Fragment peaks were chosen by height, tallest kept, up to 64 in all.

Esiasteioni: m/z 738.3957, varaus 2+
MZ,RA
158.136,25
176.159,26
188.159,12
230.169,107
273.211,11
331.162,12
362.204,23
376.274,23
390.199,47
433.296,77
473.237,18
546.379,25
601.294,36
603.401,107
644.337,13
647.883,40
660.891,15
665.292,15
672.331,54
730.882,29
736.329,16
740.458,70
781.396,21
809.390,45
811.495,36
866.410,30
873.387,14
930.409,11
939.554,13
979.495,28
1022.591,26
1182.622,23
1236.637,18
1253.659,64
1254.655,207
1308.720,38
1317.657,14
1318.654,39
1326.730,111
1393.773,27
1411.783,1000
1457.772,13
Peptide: [TMT6plex]-C[Carbamidomethyl]M[Oxidation]QAHGIGK[TMT6plex] (near certain, 99%)
Calculated monoisotopic mass: 1474.7790 Da; Precursor error: -1.5 ppm; Share of listed intensity explained: 32%; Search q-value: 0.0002
Assigned peaks:
230.169  whole tag
362.204  a(1)
376.274  y(1)
390.199  b(1)
433.296  y(2)
473.237  b(2)-CH4SO
546.379  y(3)
601.294  b(3)-CH4SO
603.401  y(4)
665.292  b(3)
672.331  b(4)-CH4SO
736.329  b(4)
740.458  y(5)
809.390  b(5)-CH4SO
811.495  y(6)
866.410  b(6)-CH4SO
873.387  b(5)
930.409  b(6)
939.554  y(7)
979.495  b(7)-CH4SO
1022.591  y(8)-CH4SO

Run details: Origin (species): Nematostella vectensis. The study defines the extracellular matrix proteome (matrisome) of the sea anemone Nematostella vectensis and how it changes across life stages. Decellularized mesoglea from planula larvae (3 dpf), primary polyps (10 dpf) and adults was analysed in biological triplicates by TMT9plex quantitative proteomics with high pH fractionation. Conditions of this sample: material: decellularized mesoglea (extracellular matrix). Digested with trypsin. Instrument = Q Exactive.